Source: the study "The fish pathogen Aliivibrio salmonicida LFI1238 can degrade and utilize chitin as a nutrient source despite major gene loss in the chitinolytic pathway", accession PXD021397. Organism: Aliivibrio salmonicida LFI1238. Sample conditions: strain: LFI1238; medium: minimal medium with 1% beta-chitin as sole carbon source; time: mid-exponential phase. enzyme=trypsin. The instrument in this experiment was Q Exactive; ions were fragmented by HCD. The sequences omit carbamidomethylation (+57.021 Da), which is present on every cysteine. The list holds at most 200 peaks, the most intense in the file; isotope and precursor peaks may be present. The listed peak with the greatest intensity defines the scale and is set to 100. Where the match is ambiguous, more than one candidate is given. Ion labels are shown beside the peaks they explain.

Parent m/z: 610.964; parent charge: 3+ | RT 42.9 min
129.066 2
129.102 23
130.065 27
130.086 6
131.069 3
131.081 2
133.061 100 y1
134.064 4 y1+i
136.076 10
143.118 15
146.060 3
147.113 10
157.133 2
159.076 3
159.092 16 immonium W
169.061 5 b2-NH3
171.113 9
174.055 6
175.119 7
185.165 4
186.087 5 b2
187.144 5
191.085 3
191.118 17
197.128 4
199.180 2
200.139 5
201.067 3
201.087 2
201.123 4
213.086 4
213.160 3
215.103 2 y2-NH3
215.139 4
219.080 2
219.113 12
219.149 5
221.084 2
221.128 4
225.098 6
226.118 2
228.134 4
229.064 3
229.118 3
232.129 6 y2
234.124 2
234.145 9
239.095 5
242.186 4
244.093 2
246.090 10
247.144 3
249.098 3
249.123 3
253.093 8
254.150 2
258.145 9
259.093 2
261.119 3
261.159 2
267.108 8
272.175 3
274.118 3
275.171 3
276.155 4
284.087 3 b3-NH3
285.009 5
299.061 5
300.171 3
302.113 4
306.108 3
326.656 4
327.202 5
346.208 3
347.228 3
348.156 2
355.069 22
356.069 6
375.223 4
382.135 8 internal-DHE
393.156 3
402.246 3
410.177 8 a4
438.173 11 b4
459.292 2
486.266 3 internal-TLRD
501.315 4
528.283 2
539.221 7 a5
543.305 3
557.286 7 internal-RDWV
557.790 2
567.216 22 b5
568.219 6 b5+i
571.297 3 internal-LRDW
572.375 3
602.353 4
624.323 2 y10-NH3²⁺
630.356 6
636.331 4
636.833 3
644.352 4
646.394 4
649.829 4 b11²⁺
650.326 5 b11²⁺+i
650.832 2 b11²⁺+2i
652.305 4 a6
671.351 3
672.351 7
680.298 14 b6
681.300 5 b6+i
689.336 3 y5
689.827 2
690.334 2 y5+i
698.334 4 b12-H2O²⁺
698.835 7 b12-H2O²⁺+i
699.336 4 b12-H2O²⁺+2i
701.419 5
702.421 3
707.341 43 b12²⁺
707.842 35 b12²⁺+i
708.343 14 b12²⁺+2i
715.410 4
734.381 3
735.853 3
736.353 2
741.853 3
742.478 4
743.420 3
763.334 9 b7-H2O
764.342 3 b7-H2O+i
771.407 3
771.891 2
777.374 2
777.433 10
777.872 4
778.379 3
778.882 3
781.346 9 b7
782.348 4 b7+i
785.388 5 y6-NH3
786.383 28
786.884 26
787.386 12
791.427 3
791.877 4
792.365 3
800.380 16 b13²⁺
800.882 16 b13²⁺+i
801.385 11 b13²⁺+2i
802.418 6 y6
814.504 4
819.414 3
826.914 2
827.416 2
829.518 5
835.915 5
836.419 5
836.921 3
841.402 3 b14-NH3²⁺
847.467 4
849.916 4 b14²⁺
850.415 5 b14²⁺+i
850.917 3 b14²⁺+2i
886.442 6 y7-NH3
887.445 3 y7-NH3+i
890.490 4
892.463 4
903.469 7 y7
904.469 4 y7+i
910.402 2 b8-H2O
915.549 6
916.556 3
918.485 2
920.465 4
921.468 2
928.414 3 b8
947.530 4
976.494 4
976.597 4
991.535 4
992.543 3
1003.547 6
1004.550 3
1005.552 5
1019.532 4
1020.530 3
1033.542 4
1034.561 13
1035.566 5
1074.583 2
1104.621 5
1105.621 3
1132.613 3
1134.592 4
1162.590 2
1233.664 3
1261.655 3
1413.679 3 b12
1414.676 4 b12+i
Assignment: GQDHELTFTLRDWVN, 0.99
Molecular formula: C81H119N23O26
Monoisotopic mass: 1829.8697 Da
Matched intensity: 40%
Bond coverage: 12 of 14
Protein match: Heat shock protein (VSAL_I2085, B6EI33)
Protein positions: 133-147
Species: Aliivibrio salmonicida
Neutral mass: 1829.870 Da
Order not shown by the fragments: G1-Q2, D3-H4
Further peaks fit a co-eluting peptide: MNFSAVILAAGK [z=2] - 147.113 y1 | 246.090 b2 | 275.171 y3 | 346.208 y4 | 393.156 b3 | 459.292 y5 | 572.375 y6 | 742.478 y8 | 829.518 y9